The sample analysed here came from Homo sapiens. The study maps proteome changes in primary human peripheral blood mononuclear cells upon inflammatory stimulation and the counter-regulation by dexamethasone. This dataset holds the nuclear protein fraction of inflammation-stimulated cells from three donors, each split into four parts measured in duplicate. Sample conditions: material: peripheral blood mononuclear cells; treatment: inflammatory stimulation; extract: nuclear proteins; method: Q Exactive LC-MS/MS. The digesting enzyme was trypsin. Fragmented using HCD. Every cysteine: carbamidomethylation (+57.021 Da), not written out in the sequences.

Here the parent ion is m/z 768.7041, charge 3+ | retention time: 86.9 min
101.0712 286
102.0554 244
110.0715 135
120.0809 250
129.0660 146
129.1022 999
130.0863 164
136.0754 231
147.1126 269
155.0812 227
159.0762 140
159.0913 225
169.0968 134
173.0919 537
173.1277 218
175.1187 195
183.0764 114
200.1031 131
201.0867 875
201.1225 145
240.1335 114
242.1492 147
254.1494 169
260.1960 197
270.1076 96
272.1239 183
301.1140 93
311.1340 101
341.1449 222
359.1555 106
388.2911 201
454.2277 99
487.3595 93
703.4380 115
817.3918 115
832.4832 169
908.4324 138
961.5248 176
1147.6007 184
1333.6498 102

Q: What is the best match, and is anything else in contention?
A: AEASIQAGAGDGEWEESEVKLK, high, 99%

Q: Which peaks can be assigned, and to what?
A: y1-H2O = 129.1022, b2 = 201.0867, a2 = 173.0919, imm Q = 101.0712, y1 = 147.1126, imm E = 102.0554, imm W = 159.0913, b4-H2O = 341.1449, int SI-CO = 173.1277, y3 = 388.2911, y2 = 260.1960, y9 = 1147.6007, b3 = 272.1239, y8 = 961.5248, y7 = 832.4832, y1-NH3 = 130.0863, int IQ = 242.1492, int AG = 129.0660, int SI = 201.1225, int AS = 159.0762, y17-NH3++ = 908.4324, int QA = 200.1031, y15++ = 817.3918, y6 = 703.4380, b2-H2O = 183.0764, b4 = 359.1555, y11 = 1333.6498, b5-H2O = 454.2277, int GAGD = 301.1140, y4 = 487.3595